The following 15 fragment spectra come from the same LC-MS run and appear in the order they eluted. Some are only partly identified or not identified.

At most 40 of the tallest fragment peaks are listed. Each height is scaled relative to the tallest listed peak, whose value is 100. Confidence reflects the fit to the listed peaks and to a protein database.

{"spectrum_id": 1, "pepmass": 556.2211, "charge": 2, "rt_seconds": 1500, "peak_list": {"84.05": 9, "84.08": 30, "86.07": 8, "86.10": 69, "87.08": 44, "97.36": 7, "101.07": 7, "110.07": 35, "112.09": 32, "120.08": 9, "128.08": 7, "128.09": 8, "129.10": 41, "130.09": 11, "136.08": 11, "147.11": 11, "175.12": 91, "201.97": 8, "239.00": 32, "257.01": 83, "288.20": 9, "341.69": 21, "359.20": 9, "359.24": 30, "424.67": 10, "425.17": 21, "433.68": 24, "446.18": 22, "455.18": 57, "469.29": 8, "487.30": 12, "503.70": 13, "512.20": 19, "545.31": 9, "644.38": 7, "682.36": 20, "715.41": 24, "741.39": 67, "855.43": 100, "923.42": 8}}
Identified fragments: nothing assigned
Top hit: unknown

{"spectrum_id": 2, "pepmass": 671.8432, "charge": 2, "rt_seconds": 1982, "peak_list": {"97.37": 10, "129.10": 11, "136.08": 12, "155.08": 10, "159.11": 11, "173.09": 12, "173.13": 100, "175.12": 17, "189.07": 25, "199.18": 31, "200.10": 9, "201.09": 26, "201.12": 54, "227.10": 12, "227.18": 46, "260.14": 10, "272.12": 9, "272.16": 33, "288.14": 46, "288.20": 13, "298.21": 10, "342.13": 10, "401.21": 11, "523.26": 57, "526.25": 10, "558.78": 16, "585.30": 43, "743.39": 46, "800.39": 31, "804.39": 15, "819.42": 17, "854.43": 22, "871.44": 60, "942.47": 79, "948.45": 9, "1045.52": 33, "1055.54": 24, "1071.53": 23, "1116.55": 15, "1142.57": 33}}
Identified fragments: 175.12 = y1 +R; 585.30 = y5; 800.39 = y7 +SQ; 871.44 = y8 +A; 1055.54 = y10 +LA; 189.07 = b2 +MG; 288.14 = b3 +V; 942.47 = b10; 1071.53 = b11 +E; 260.14 = a3
Top hit: MGVLAASQPSEPR
Posterior probability: 0.90

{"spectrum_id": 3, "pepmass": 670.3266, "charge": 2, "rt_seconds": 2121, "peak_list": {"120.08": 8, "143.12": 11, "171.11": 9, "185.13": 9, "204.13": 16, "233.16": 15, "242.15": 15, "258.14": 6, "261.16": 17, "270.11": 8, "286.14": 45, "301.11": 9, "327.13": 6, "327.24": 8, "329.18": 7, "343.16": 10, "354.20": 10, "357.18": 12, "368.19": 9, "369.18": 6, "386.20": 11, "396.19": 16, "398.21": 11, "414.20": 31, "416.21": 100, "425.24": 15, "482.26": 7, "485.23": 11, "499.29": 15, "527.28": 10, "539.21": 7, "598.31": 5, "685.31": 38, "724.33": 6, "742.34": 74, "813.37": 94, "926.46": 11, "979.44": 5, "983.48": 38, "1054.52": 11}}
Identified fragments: nothing assigned
Top hit: no reliable match

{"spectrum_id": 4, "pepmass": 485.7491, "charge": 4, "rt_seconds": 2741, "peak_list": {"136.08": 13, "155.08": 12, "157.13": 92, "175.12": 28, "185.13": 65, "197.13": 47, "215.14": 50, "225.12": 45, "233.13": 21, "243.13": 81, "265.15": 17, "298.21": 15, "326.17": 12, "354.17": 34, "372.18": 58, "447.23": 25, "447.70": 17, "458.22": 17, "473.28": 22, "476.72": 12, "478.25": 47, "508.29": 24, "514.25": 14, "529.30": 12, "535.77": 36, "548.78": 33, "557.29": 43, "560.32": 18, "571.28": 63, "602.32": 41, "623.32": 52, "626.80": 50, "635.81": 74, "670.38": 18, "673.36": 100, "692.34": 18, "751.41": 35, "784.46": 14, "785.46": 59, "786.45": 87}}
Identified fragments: nothing assigned
Top hit: unknown
A peptide near this m/z would explain some peaks: ALIAELQGR [z=2] - 175.12 = y1; 185.13 = b2; 298.21 = b3; 473.28 = y4; 602.32 = y5; 673.36 = y6; 786.45 = y7

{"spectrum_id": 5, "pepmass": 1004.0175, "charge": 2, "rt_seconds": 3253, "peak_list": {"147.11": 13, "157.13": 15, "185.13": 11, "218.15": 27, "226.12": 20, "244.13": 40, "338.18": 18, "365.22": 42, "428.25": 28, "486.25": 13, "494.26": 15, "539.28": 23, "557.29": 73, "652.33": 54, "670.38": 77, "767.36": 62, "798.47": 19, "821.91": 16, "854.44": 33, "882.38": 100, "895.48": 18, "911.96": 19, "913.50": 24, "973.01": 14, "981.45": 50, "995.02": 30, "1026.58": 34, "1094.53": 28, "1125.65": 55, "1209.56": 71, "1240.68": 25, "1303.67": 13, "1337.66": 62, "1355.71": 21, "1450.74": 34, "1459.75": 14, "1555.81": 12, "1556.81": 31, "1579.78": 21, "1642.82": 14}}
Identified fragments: nothing assigned
Top hit: unassigned

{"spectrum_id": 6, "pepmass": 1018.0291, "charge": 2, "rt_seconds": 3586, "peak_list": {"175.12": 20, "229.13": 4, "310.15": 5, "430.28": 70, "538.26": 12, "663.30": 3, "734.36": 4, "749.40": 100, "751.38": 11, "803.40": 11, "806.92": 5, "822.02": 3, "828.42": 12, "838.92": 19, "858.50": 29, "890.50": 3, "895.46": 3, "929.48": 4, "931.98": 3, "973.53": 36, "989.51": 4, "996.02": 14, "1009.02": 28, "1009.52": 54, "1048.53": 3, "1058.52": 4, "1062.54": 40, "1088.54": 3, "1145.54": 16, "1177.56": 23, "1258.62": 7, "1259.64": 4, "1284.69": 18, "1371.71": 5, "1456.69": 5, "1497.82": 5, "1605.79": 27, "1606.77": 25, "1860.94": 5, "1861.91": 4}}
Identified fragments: nothing assigned
Top hit: none found

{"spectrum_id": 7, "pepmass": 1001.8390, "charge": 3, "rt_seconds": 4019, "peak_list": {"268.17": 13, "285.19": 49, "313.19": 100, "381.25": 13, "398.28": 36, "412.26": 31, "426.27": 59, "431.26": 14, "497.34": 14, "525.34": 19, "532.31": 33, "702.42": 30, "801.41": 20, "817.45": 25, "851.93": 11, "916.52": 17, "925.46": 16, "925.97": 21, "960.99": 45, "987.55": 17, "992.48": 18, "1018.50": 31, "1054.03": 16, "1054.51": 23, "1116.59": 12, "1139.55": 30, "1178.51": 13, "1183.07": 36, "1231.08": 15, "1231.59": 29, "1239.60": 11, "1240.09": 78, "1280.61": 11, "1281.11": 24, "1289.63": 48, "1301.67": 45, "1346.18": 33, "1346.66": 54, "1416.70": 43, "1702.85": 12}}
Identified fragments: nothing assigned
Top hit: no reliable match

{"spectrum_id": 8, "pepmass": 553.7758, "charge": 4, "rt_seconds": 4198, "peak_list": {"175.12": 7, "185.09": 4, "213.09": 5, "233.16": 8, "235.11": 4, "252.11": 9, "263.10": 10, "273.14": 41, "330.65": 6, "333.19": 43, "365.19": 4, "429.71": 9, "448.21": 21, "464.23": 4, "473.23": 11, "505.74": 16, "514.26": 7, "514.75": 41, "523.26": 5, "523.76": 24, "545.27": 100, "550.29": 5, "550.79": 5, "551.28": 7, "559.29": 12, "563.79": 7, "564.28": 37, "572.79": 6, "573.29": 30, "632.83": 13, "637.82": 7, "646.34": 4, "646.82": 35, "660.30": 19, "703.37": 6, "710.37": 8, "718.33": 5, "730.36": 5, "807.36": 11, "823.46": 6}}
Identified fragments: nothing assigned
Top hit: none found

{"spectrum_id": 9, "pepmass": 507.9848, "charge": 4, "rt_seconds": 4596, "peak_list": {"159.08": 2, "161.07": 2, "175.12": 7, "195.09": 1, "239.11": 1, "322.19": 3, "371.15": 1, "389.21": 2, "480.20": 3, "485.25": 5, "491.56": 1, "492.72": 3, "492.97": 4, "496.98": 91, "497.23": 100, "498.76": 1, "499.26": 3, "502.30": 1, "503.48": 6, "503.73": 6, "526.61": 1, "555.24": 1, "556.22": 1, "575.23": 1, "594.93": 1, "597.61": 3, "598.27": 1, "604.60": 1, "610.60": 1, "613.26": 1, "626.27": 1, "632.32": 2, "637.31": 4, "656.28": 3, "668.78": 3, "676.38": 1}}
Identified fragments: nothing assigned
Top hit: unassigned

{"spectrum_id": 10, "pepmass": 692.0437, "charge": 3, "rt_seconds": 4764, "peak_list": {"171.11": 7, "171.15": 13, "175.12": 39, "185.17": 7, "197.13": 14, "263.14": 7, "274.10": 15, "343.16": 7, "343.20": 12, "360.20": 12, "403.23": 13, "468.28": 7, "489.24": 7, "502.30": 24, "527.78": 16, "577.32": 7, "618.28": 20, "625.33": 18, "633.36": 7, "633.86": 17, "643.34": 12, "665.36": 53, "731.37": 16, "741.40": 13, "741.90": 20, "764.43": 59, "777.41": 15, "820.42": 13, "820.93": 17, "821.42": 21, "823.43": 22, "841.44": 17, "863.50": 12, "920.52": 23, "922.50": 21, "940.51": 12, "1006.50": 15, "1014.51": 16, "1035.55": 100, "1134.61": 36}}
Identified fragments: nothing assigned
Top hit: no confident match

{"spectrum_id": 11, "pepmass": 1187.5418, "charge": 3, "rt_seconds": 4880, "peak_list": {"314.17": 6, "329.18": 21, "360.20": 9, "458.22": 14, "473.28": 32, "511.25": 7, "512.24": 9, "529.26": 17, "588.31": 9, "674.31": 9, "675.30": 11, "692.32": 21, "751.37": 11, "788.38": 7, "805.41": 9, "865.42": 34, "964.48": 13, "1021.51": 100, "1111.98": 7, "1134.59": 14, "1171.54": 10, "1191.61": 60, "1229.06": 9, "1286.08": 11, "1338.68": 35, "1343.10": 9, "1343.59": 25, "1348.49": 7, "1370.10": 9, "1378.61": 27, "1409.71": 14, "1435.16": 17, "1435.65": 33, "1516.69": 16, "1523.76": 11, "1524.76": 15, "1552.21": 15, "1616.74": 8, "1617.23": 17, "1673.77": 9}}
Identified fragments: nothing assigned
Top hit: no reliable match

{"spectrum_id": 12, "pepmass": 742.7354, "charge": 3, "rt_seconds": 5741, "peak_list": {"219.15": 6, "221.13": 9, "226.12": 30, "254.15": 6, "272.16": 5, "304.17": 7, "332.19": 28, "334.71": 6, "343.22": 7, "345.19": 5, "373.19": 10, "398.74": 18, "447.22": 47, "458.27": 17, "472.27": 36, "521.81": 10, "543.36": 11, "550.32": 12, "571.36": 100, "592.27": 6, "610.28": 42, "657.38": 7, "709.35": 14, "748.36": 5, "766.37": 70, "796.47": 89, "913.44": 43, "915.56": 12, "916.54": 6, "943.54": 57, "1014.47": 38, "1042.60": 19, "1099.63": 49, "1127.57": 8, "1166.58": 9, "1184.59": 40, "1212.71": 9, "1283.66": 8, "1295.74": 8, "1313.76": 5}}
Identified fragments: 332.19 = y3 +GQK; 345.19 = b3 +RST; 458.27 = b4 +I; 571.36 = b5 +L; 334.71 = b6^2 +P; 796.47 = b7 +Q; 398.74 = b7^2; 943.54 = b8 +F; 472.27 = b8^2; 1042.60 = b9 +V; 521.81 = b9^2; 1099.63 = b10 +G; 550.32 = b10^2; 1212.71 = b11 +L; 1313.76 = b12 +T; 657.38 = b12^2; 592.27 = y5-NH3; 748.36 = y7-NH3; 1166.58 = y11-NH3; 221.13 = b4-NH3^2; 1295.74 = b12-H2O; 543.36 = a5; 226.12 = internal PQ; 254.15 = internal GLT-H2O; 272.16 = internal GLT; 304.17 = internal FVG; 373.19 = internal PQF
Top hit: RSTILPQFVGLTFGVYNGQK via the M+1 peak
Posterior probability: 0.90

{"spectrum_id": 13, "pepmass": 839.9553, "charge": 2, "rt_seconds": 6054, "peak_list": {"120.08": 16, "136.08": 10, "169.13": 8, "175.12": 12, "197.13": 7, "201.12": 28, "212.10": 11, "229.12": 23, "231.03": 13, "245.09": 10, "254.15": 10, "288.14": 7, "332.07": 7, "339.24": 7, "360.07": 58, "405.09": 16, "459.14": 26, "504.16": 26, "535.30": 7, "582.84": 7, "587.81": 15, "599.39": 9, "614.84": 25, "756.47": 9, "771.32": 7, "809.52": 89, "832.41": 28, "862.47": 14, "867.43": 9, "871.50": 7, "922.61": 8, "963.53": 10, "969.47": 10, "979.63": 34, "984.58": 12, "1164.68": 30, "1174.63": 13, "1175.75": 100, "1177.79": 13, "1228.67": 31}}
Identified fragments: nothing assigned
Top hit: unknown

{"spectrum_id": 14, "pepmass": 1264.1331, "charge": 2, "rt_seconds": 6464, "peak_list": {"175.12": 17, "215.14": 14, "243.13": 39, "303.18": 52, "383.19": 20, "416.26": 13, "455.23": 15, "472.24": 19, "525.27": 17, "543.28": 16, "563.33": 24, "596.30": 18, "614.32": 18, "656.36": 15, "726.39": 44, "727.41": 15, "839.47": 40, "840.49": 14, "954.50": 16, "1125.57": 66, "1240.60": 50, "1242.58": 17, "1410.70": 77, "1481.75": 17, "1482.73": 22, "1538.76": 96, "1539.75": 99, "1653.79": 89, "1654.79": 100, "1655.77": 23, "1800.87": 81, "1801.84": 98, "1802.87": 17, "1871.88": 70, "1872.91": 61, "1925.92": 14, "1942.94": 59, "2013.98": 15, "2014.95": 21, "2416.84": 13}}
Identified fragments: nothing assigned
Top hit: unknown

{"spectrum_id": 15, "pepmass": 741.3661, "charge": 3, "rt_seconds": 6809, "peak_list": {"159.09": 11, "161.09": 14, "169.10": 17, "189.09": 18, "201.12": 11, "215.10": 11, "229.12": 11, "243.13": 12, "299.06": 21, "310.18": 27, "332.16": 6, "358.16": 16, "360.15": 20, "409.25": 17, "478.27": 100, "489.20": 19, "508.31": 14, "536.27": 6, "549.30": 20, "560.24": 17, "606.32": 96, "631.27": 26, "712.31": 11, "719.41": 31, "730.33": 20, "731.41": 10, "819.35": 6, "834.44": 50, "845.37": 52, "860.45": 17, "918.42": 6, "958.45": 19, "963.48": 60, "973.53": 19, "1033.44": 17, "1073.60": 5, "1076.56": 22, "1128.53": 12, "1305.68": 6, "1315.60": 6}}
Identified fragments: nothing assigned
Top hit: unknown

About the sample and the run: The sample was sourced from Paracoccus denitrificans SD1. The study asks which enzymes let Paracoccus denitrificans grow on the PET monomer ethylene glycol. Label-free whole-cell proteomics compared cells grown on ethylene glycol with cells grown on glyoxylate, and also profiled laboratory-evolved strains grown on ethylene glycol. Conditions of this sample: material: cells. Digest: trypsin. Precursors were fragmented using HCD; instrument: Orbitrap Exploris 480.